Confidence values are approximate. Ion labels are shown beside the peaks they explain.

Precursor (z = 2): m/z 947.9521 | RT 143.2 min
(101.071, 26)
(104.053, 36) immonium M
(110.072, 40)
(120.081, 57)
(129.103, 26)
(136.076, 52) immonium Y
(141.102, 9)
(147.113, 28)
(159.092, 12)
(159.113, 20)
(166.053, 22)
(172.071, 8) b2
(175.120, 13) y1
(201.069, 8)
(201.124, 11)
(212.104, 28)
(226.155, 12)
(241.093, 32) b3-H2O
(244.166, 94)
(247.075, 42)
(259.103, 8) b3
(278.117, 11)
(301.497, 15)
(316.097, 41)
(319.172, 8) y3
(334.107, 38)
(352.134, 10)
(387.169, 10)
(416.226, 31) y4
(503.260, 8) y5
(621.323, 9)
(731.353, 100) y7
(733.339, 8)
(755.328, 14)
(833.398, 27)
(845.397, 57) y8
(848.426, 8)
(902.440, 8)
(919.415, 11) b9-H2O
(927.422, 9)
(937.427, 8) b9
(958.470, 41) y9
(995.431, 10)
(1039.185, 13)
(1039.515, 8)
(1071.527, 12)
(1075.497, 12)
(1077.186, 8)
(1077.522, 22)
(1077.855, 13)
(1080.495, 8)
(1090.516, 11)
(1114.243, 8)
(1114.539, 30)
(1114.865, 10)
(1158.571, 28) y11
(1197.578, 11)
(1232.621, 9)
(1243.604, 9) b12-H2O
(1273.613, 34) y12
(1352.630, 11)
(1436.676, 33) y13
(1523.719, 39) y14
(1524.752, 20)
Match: NGSLSYDSLLNPMSPSGR [99%]
Elemental formula: C79H127N23O29S | Monoisotopic mass: 1893.8891 Da | Mass error: +0.3 ppm | Backbone bonds with an ion: 13 of 17 | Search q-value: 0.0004 | Taxon: Gallus gallus | Precursor neutral mass: 1893.890 Da

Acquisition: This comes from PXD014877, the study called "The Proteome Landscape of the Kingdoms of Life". The proteins underwent trypsin digestion. The peptide ions were fragmented by HCD; the mass spectrometer was Q Exactive.